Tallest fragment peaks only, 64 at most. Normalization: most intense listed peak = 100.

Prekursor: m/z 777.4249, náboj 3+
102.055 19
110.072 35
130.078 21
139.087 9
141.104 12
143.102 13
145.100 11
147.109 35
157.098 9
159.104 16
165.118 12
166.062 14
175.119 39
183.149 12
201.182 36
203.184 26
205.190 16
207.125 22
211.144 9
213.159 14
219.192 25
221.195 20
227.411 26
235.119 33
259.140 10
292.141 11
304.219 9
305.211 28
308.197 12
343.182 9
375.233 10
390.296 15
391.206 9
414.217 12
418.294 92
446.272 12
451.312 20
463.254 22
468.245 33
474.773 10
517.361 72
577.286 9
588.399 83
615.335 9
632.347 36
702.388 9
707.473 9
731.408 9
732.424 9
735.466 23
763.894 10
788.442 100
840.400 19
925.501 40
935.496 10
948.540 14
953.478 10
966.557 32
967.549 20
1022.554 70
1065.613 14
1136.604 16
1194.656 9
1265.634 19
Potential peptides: {"[+304.2054]-LVAFSSGVENPHGVWAVTR": "confident, 99%"}
PTMs: an iTRAQ 8-plex tag on the N-terminus
Chemical formula: C99[13C]7H164N29[15N]O29
Monoisotopic mass: 2329.2486 Da
Precursor mass error: +1.8 ppm
Explained intensity: 64%
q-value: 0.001
Measured neutral mass: 2329.253 Da
Stretches of unproven order: S5-G7, V17-T18
Peak identities:
m/z 102.055: Imm-E
m/z 110.072: Imm-H
m/z 157.098: int GV
m/z 175.119: y1
m/z 207.125: int PH-28
m/z 235.119: int PH
m/z 259.140: y2-17
m/z 292.141: int PHG
m/z 305.211: cleaved tag
m/z 375.233: y3
m/z 390.296: a1
m/z 391.206: int PHGV
m/z 418.294: b1
m/z 446.272: y4
m/z 463.254: y8^2
m/z 517.361: b2
m/z 577.286: int PHGVW
m/z 588.399: b3
m/z 615.335: y5-17
m/z 632.347: y5
m/z 707.473: a4
m/z 731.408: y6
m/z 735.466: b4
m/z 788.442: y7
m/z 925.501: y8
m/z 948.540: b7-18
m/z 966.557: b7
m/z 1022.554: y9
m/z 1065.613: b8
m/z 1136.604: y10
m/z 1194.656: b9
m/z 1265.634: y11

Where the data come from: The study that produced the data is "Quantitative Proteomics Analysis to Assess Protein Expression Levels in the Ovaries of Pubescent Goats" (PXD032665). Sampled organism(s): Capra hircus. Conditions of this sample: strain: Anhui white goat; material: ovary; itraq mix: prepubertal and pubertal ovaries. The protein sample was treated with trypsin for digestion. Instrument = Q Exactive HF.